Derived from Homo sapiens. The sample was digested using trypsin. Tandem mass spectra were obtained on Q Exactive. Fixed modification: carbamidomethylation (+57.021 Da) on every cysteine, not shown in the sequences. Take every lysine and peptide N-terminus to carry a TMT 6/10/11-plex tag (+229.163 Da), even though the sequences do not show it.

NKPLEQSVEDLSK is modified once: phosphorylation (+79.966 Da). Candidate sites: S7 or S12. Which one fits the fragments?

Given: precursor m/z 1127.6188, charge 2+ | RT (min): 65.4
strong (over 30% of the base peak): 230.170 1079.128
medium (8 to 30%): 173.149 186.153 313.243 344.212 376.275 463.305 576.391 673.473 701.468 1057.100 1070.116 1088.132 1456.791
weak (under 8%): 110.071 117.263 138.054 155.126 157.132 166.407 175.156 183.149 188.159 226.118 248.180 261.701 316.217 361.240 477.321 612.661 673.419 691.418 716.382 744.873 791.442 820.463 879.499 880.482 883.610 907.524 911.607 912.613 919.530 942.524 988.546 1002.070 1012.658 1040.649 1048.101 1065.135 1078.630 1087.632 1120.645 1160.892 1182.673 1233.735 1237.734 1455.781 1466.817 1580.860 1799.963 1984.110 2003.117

The evidence from y2 at 463.305, y3 at 576.391 and y4 at 691.418 fits S7 and not S12. Localized to S7: NKPLEQS(+79.97)VEDLSK.

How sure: very high
Matched peaks: 230.170 [tag ion], 316.217 [a1], 344.212 [b1], 376.275 [y1], 463.305 [y2], 576.391 [y3], 673.473 [a2], 691.418 [y4], 701.468 [b2], 820.463 [y5], 883.610 [a4], 911.607 [b4], 912.613 [b4 iso1], 919.530 [y6], 988.546 [y7-H3PO4], 1012.658 [a5], 1040.649 [b5], 1078.630 [p-H3PO4++], 1237.734 [b7-H3PO4], 1455.781 [y11-H3PO4], 1580.860 [b10-H3PO4]